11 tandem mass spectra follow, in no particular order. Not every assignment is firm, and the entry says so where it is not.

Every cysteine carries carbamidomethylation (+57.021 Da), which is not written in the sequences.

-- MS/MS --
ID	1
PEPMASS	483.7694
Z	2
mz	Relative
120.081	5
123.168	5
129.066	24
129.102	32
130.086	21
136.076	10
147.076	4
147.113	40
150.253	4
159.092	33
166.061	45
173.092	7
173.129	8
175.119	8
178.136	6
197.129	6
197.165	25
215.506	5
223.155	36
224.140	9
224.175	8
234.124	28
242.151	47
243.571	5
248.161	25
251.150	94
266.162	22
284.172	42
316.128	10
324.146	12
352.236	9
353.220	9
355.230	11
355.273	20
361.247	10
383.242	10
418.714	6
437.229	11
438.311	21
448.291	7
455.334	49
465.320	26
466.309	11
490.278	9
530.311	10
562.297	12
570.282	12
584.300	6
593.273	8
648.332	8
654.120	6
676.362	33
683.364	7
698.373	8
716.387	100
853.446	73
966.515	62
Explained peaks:
y1+ +K 147.113
y2+ +H 284.172
y3+ +V 383.242
y4+ +F 530.311
y5+ +W 716.387
y6+ +H 853.446
b2+ +LH 251.150
b3+ +W 437.229
b4+ +F 584.300
b5+ +V 683.364
y1-H2O+ 129.102
y1-NH3+ 130.086
y2-H2O+ 266.162
y6-NH3++ 418.714
a2+ 223.155
int HW 324.146
int HWFV 570.282
F immonium 120.081
W immonium 159.092
Candidates, best first: {"LHWFVHK": "99%"}
Elemental formula: C49H67N13O8
Monoisotopic mass: 965.5236 Da
Bonds covered: 6 of 6
Precursor neutral mass: 965.524 Da

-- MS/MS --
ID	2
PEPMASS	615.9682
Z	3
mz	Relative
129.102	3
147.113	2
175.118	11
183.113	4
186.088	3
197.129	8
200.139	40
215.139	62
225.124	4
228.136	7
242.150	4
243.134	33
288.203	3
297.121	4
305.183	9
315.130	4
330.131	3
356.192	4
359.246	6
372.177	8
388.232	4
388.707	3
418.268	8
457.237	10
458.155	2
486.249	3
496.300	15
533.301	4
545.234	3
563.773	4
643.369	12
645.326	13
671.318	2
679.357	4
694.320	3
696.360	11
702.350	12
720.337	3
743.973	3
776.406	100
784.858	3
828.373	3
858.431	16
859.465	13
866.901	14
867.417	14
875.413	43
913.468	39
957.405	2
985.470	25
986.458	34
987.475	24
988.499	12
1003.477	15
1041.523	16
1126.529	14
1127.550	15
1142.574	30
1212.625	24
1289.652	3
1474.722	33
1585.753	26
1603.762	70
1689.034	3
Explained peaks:
y1+ +R 175.118
y3+ +NV 388.232
y5+ +YQ 679.357
y6+ +P 776.406
y6++ 388.707
y7+ +H 913.468
y7++ 457.237
y8+ +Q 1041.523
y9+ +T 1142.574
y10+ +F 1289.652
y10++ 645.326
y11++ +N 702.350
y12+ +A 1474.722
y13+ +E 1603.762
y14++ +E 866.901
b2+ +LE 243.134
b3+ +E 372.177
y13-H2O+ 1585.753
b2-H2O+ 225.124
a2+ 215.139
int AN 186.088
int EAN-H2O 297.121
int EAN 315.130
int EEA 330.131
Candidates, best first: {"LEEANFTQHPYQNVR": "99%"}
Elemental formula: C81H120N24O26
Monoisotopic mass: 1844.8806 Da
Bonds covered: 12 of 14
Precursor neutral mass: 1844.883 Da

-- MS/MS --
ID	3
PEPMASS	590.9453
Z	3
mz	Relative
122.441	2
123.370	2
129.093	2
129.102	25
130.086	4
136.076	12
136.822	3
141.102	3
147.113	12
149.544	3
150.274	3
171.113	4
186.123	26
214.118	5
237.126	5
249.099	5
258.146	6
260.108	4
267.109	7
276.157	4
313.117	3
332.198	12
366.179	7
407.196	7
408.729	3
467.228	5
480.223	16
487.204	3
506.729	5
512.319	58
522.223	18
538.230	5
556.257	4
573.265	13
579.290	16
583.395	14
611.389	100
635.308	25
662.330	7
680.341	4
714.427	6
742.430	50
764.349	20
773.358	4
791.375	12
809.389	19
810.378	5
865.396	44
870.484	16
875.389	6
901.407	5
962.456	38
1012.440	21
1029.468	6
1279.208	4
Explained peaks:
y1+ +K 147.113
y2+ +E 276.157
y3+ +M 407.196
y4+ +D 522.223
y5+ +I 635.308
y6+ +E 764.349
y7+ +T 865.396
y8+ +P 962.456
b2+ +NV 214.118
b4+ +EH 480.223
b5+ +V 579.290
b6+ +T 680.341
b7+ +E 809.389
y1-H2O+ 129.102
y1-NH3+ 130.086
y2-H2O+ 258.146
b6-H2O+ 662.330
b7-H2O+ 791.375
a2+ 186.123
int VEH 366.179
int EHVT 467.228
Candidates, best first: {"NVEHVTEPTEIDMEK": "99%"}
Elemental formula: C74H119N19O29S
Monoisotopic mass: 1769.8142 Da
Bonds covered: 12 of 14
Precursor neutral mass: 1769.814 Da

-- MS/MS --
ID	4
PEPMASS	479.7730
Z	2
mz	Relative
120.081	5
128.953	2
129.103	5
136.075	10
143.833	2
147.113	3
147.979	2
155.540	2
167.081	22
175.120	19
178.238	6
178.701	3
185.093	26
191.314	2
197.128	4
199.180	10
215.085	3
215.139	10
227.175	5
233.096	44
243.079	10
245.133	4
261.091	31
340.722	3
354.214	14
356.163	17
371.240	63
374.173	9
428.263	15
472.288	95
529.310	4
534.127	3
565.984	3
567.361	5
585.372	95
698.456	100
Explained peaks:
y1+ +R 175.120
y3+ +PV 371.240
y4+ +T 472.288
y5+ +L 585.372
y6+ +L 698.456
b2+ +EM 261.091
b3+ +L 374.173
y3-NH3+ 354.214
y5-H2O+ 567.361
b2-H2O+ 243.079
b3-H2O+ 356.163
a2+ 233.096
int PV 197.128
int LL-CO 199.180
int LT 215.139
int LL 227.175
int ML 245.133
Candidates, best first: {"EMLLTPVR": "99%"}
Elemental formula: C42H75N11O12S
Monoisotopic mass: 957.5317 Da
Bonds covered: 5 of 7
Precursor neutral mass: 957.531 Da

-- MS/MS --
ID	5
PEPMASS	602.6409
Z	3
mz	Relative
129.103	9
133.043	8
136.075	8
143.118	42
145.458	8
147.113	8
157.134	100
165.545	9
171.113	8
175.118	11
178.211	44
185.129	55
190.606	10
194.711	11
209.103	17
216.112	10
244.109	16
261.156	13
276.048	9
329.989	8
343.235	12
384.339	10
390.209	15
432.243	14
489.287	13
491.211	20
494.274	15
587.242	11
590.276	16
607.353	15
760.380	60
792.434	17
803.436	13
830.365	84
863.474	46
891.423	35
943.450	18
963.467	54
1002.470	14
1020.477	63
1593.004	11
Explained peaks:
y1+ +R 175.118
y4+ +HCD 587.242
y7+ +AAT 830.365
y8+ +I 943.450
b2+ +HA 209.103
b5+ +ITA 494.274
b6+ +L 607.353
b8+ +GQ 792.434
b9+ +A 863.474
b9++ 432.243
C(cam) immonium 133.043
Candidates, best first: {"HAITALGQAIAATHCDR": "99%"}
Elemental formula: C75H124N26O24S
Monoisotopic mass: 1804.9003 Da
Bonds covered: 8 of 16
Precursor neutral mass: 1804.901 Da

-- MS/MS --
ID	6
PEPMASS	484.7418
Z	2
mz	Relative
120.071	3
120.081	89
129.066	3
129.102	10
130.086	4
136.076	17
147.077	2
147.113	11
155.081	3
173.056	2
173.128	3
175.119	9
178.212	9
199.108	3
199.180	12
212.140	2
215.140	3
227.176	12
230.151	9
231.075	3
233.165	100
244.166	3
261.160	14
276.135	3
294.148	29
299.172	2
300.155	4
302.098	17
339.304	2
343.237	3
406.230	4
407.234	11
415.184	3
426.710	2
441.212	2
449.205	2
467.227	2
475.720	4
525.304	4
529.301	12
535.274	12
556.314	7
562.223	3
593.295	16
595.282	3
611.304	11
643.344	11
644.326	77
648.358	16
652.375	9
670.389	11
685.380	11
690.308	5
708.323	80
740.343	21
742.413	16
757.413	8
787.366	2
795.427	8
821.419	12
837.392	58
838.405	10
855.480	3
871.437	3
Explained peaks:
y1+ +K 147.113
y2+ +M(ox) 294.148
y3+ +I 407.234
y5+ +GE 593.295
y6+ +D 708.323
b2+ +FI 261.160
y1-H2O+ 129.102
y1-NH3+ 130.086
y2-CH4SO+ 230.151
y2-H2O+ 276.135
y5-CH4SO+ 529.301
y6-CH4SO+ 644.326
y6-H2O+ 690.308
y7-CH4SO+ 757.413
a2+ 233.165
int DG 173.056
int GEI 300.155
int DGE 302.098
int IDGE 415.184
F immonium 120.081
Candidates, best first: {"FIDGEIM(ox)K": "99%"}
Elemental formula: C43H69N9O14S
Monoisotopic mass: 967.4685 Da
Bonds covered: 5 of 7
Precursor neutral mass: 967.469 Da

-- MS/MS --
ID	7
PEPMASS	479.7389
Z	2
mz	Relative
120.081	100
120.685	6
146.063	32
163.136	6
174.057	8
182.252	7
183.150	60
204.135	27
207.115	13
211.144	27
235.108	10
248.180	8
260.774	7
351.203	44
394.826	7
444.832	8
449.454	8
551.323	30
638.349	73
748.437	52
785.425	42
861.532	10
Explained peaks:
y2+ +GK 204.135
y3+ +F 351.203
y5+ +SI 551.323
y6+ +S 638.349
y7+ +F 785.425
b1+ +(ac)-M 174.057
a1+ 146.063
int FS-CO 207.115
int FS 235.108
F immonium 120.081
Candidates, best first: {"(ac)-MFSSIFGK": "99%"}
Elemental formula: C45H67N9O12S
Monoisotopic mass: 957.4630 Da
Bonds covered: 5 of 7
Precursor neutral mass: 957.463 Da

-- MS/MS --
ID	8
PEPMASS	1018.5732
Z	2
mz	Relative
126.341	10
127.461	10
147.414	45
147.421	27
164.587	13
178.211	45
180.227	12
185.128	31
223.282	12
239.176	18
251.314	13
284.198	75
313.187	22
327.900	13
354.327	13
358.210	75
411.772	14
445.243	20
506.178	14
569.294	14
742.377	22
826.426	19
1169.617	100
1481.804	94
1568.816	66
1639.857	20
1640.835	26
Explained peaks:
y3+ +PNK 358.210
y4+ +S 445.243
y11+ 1169.617
y14+ +PSK 1481.804
y15+ +S 1568.816
y16+ +A 1639.857
b2+ +LA 185.128
b3+ +V 284.198
int PSK 313.187
Candidates, best first: {"LAVLASPSKPISVEQASPNK": "90%"}
Elemental formula: C90H154N24O29
Monoisotopic mass: 2035.1314 Da
Bonds covered: 8 of 19
Precursor neutral mass: 2035.132 Da

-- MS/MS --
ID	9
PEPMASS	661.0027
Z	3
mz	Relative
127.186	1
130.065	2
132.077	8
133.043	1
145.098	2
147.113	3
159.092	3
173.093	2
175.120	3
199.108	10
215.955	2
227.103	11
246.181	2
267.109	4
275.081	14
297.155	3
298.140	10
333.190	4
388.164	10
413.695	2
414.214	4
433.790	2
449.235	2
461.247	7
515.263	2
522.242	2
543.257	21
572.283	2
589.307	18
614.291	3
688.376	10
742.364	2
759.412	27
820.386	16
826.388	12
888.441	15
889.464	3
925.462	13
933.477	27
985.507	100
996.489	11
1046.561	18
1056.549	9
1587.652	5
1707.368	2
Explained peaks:
y1+ +R 175.120
y3+ +SA 333.190
y4+ +Q 461.247
y5+ +Q 589.307
y6+ +V 688.376
y7+ +A 759.412
y9+ +PE 985.507
y10+ +A 1056.549
b3+ +YIH 414.214
b4+ +E 543.257
b6+ +PW 826.388
b6++ 413.695
b7+ +V 925.462
b8+ +A 996.489
y5-NH3+ 572.283
a4+ 515.263
int EP-CO 199.108
int EP 227.103
int HE 267.109
int APE 298.140
W immonium 159.092
Candidates, best first: {"YIHEPWVAPEAVQQSAR": "99%"}
Elemental formula: C90H133N25O26
Monoisotopic mass: 1979.9854 Da
Bonds covered: 11 of 16
Precursor neutral mass: 1979.986 Da

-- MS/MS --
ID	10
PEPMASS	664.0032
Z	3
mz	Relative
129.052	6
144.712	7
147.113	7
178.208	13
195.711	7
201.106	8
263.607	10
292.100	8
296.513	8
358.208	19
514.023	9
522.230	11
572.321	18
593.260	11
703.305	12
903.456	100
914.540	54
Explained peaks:
y1+ +K 147.113
y3+ +PN 358.208
y8+ 903.456
b7+ 703.305
Candidates, best first: {"CAAEIASITGIPFETAPNK": "35%", "CAAEIASLTGIPFETAPNK": "20%", "none of these": "45%"}
The I/L forms fit the peaks equally well.
Precursor neutral mass: 1988.988 Da

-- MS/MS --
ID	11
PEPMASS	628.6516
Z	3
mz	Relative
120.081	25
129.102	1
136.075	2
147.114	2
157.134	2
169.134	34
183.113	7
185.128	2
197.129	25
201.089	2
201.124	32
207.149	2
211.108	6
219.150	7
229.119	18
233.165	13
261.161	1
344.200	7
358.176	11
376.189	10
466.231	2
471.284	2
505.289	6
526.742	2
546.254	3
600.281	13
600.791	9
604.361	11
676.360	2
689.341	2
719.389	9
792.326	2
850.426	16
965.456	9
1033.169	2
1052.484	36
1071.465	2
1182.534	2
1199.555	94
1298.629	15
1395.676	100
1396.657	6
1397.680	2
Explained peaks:
y1+ +K 147.114
y4+ +AMR 505.289
y5+ +V 604.361
y6+ +D 719.389
y7+ +M 850.426
y8+ +D 965.456
y9+ +S 1052.484
y9++ 526.742
y10+ +F 1199.555
y10++ 600.281
y11+ +V 1298.629
y12+ +P 1395.676
b2+ +EV 229.119
b3+ +F 376.189
y1-H2O+ 129.102
y10-NH3+ 1182.534
y12-H2O++ 689.341
b2-H2O+ 211.108
b3-H2O+ 358.176
a2+ 201.124
int PV-CO 169.134
int PV 197.129
int FI-CO 233.165
int FI 261.161
int PVF 344.200
int PVFSD 546.254
F immonium 120.081
Candidates, best first: {"EVFIPVFSDMDVAMRK": "99%"}
Elemental formula: C85H134N20O24S2
Monoisotopic mass: 1882.9321 Da
Bonds covered: 12 of 15
Precursor neutral mass: 1882.933 Da

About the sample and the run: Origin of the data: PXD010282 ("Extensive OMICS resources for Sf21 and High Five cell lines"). The study's record names Spodoptera frugiperda and Trichoplusia ni. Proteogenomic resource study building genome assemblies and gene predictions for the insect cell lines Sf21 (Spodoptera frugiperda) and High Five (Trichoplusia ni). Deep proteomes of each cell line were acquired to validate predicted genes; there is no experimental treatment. The enzyme used for digestion was trypsin. Where isotope peaks gave a fragment's charge, it was converted to its singly charged m/z.